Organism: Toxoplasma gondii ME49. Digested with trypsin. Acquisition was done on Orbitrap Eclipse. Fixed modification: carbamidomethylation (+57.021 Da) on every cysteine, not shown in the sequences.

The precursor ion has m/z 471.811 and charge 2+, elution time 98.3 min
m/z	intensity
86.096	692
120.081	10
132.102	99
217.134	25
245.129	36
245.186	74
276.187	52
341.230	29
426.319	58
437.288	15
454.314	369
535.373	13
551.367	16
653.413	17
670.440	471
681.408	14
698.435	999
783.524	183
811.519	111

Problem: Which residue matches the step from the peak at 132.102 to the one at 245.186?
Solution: The residue mass of leucine or isoleucine (L/I) is 113.084, which matches the gap of 113.084.

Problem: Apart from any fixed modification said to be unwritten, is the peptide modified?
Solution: No, there is none to report.

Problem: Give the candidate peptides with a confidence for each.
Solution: RAIIPFIL
P(correct): 0.99

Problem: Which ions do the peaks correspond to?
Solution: 86.096 imm(L/I); 120.081 imm(F); 132.102 y1+; 217.134 internal PF-CO; 245.129 internal PF; 245.186 y2+; 276.187 b5++; 341.230 b3+; 426.319 a4+; 437.288 b4-NH3+; 454.314 b4+; 551.367 b5+; 670.440 a6+; 681.408 b6-NH3+; 698.435 b6+; 783.524 a7+; 811.519 b7+